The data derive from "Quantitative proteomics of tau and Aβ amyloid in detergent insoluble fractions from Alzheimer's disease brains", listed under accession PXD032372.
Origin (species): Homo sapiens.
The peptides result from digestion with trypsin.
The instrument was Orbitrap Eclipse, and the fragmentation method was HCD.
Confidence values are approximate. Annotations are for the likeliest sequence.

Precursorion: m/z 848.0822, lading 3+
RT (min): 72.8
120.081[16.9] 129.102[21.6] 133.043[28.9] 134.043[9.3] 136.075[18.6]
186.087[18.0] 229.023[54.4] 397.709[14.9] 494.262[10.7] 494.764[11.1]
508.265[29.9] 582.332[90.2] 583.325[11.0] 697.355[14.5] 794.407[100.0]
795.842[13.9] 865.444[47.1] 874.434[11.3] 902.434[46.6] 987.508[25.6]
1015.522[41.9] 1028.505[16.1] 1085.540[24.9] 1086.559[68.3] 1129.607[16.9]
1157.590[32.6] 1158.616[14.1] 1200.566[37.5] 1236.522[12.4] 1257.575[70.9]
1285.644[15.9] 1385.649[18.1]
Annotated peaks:
582.332 y6
697.355 y7 +D
794.407 y8 +P
397.709 y8++
865.444 y9 +A
1028.505 y10 +Y
1085.540 y11 +G
1200.566 y12 +N(deam)
1257.575 y13 +G
1385.649 y14 +Q
902.434 b8
1015.522 b9 +L
508.265 b9++
1086.559 b10 +A
1157.590 b11 +A
1285.644 b12 +Q
874.434 a8
186.087 QG internal
120.081 F immonium
136.075 Y immonium
Plausible peptides:
* VADREPSFLAAQGN(deam)GYAPDGPPGVR | strong, 95%
Mods: deamidation on N14
Mass error: -0.0 ppm
Bonds covered: 12 of 24
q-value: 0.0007
From protein: Rho GTPase-activating protein 39 (ARHGAP39, Q9C0H5)
Position in protein: 217-241
Measured neutral mass: 2541.225 Da
Residues the ladder does not order: V1-F8, G20-R25